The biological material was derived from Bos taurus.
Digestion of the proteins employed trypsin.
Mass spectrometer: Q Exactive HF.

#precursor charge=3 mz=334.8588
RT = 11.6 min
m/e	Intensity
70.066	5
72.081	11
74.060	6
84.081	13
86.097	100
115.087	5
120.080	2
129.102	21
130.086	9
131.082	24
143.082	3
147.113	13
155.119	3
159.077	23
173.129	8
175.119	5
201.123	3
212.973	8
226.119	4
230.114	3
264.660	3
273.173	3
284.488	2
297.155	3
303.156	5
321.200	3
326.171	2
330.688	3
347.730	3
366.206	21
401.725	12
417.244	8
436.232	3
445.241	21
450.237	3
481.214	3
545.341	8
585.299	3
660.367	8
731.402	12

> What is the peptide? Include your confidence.
LSAADKGNVK - 99%

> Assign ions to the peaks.
147.113 (y1), 74.060 (y1^2), 417.244 (y4), 545.341 (y5), 273.173 (y5^2), 660.367 (y6), 330.688 (y6^2), 731.402 (y7), 366.206 (y7^2), 401.725 (y8^2), 445.241 (y9^2), 201.123 (b2), 129.102 (y1-H2O), 130.086 (y1-NH3), 264.660 (y5-NH3^2), 436.232 (y9-H2O^2), 173.129 (a2), 115.087 (int. AA-CO), 131.082 (int. SA-CO), 143.082 (int. AA), 159.077 (int. SA), 230.114 (int. SAA), 72.081 (imm V), 84.081 (imm K-NH3), 86.097 (imm L/I)

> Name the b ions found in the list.
b2.

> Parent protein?
Hemoglobin subunit alpha (HBA, P01966), residues 3 to 12 (shared; other genes: 1).

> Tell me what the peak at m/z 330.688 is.
m/z 330.688 is labelled y6^2, which refers to the last 6 residues (DKGNVK), charge 2+.